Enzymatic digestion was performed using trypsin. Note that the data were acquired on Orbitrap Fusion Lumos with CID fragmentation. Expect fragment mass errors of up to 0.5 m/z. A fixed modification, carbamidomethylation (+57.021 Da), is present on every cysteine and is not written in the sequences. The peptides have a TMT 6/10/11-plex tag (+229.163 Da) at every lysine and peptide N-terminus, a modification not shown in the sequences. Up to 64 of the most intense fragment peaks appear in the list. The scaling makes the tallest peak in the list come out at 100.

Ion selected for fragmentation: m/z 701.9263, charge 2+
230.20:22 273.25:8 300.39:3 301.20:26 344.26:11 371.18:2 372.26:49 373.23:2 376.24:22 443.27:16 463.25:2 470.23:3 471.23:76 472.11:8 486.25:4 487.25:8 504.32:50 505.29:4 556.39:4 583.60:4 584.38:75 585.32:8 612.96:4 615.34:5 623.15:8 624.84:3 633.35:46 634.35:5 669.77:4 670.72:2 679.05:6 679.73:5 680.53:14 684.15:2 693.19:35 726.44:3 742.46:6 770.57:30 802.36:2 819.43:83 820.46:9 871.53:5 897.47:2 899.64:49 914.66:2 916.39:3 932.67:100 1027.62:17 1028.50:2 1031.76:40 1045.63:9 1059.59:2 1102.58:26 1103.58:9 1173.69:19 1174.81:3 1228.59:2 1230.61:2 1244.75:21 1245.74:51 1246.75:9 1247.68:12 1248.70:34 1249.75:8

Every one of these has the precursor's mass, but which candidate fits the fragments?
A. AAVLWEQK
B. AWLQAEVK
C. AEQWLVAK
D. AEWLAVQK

Best fit: A

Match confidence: 0.99
Annotated peaks: a1 (273.25), b1 (301.20), a2 (344.26), b2 (372.26), b2 iso1 (373.23), y1 (376.24), a3 (443.27), b3 (471.23), b3 iso1 (472.11), y2-H2O (486.25), y2-NH3 (487.25), y2 (504.32), y2 iso1 (505.29), a4 (556.39), b4 (584.38), b4 iso1 (585.32), y3-H2O (615.34), y3 (633.35), y3 iso1 (634.35), prec-H2O++ (693.19), a5 (742.46), b5 (770.57), y4-NH3 (802.36), y4 (819.43), y4 iso1 (820.46), a6 (871.53), b6 (899.64), y5-H2O (914.66), y5 (932.67), b7 (1027.62), b7 iso1 (1028.50), y6 (1031.76), y7 (1102.58), y7 iso1 (1103.58)